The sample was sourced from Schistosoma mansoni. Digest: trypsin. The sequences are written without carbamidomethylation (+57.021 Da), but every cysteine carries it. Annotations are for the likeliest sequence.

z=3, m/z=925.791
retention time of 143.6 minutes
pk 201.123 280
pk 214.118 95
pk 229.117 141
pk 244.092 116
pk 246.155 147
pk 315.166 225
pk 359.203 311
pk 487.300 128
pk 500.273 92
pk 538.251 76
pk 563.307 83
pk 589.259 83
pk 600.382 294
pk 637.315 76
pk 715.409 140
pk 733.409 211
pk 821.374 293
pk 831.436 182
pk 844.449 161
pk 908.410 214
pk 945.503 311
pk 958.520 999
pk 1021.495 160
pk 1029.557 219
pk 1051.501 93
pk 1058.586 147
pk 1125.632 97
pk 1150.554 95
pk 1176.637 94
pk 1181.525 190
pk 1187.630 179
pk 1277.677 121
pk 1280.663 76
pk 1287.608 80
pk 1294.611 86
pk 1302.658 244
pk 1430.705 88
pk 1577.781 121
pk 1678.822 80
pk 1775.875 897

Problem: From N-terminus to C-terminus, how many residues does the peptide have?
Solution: The peptide is 24 residues long.

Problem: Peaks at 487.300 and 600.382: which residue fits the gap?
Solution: The gap comes to 113.082. The residue that fits is leucine or isoleucine (L/I), residue mass 113.084.

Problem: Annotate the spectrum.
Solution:
359.203: y3
487.300: y4
600.382: y5
715.409: y6
844.449: y7
945.503: y8
1058.586: y9
1187.630: y10
1302.658: y11
1430.705: y12
1577.781: y13
1678.822: y14
1775.875: y15
201.123: b2
315.166: b3
1051.501: y18-NH3++
214.118: internal VN
229.117: internal DI
244.092: internal DQ
589.259: internal PTFQD

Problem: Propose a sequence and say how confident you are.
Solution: TVNVDQLTEPTFQDELTEDIKPSR
Reliability: 99%
Not ruled out: none found
Another precursor seems to contribute: SELSGHFYDTM(ox)EALCLSPSEFDAR (3+), giving y2 246.155, y7 821.374, y8 908.410, y9 1021.495, y10 1181.525, y11 1294.611